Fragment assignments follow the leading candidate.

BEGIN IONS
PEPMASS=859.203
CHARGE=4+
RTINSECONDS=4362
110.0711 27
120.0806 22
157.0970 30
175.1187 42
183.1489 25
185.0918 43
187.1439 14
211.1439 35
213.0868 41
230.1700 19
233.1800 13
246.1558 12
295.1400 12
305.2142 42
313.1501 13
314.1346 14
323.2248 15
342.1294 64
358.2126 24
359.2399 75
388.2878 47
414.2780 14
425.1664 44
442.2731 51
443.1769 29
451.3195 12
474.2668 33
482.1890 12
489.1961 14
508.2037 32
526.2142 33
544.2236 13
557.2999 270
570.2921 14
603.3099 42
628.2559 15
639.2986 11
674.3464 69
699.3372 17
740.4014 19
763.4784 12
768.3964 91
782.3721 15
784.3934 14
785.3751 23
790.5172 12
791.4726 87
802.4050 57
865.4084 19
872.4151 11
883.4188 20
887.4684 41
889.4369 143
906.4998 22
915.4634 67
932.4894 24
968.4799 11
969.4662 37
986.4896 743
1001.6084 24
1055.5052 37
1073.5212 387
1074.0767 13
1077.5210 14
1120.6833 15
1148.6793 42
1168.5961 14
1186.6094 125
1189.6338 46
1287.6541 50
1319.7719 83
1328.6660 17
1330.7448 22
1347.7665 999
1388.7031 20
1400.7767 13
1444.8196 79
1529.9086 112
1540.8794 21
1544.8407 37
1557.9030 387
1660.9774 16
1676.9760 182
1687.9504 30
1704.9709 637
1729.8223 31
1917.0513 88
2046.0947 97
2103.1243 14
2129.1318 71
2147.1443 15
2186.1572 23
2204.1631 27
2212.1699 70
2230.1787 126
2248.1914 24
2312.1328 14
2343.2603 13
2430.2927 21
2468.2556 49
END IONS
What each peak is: 175.1187 y_1 | 246.1558 y_2 | 359.2399 y_3 | 474.2668 y_4 | 603.3099 y_5 | 674.3464 y_6 | 802.4050 y_7 | 889.4369 y_8 | 986.4896 y_9 | 1073.5212 y_10 | 1186.6094 y_11 | 1287.6541 y_12 | 1388.7031 y_13 | 1729.8223 y_16 | 865.4084 y_16++ | 442.2731 b_1 | 557.2999 b_2 | 768.3964 b_4 | 915.4634 b_5 | 1347.7665 b_6 | 1444.8196 b_7 | 1557.9030 b_8 | 1704.9709 b_9 | 1917.0513 b_11 | 2046.0947 b_12 | 2147.1443 b_13 | 1074.0767 b_13++ | 2248.1914 b_14 | 784.3934 y_7-H2O | 785.3751 y_7-NH3 | 872.4151 y_8-NH3 | 968.4799 y_9-H2O | 969.4662 y_9-NH3 | 1055.5052 y_10-H2O | 1168.5961 y_11-H2O | 1330.7448 b_6-NH3 | 1540.8794 b_8-NH3 | 1687.9504 b_9-NH3 | 2129.1318 b_13-H2O | 2230.1787 b_14-H2O | 2343.2603 b_15-H2O | 2430.2927 b_16-H2O | 414.2780 a_1 | 740.4014 a_4 | 887.4684 a_5 | 1319.7719 a_6 | 1529.9086 a_8 | 1676.9760 a_9 | 157.0970 int SP-CO | 183.1489 int PL-CO | 185.0918 int SP | 211.1439 int PL | 213.0868 int DP | 295.1400 int PSQ-H2O | 313.1501 int PSQ | 342.1294 int PDE | 358.2126 int PLF | 443.1769 int PDET | 489.1961 int FPDE | 544.2236 int PDETT | 570.2921 int PLFPD | 628.2559 int PSQAED | 699.3372 int PLFPDE | 790.5172 int FK(tmtpro)PL | 791.4726 int PNFK(tmtpro) | 1001.6084 int PNFK(tmtpro)PL | 110.0711 imm H | 120.0806 imm F | 305.2142 tag ion
Sequence: (tmtpro)-HDPNFK(tmtpro)PLFPDETTLSPSQAEDLAR
How sure: 99%
Molecular formula: C141[13C]14H239N35[15N]4O48

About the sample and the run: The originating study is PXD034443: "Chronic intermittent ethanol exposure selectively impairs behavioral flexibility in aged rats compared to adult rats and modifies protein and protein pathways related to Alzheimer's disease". Taxon: Rattus norvegicus. The sample: material: hippocampus; time: aged (70 weeks old at start); tmt mix: ethanol gavage and water gavage rats; fraction: 23. Digestion: trypsin. Acquisition instrument: Q Exactive HF.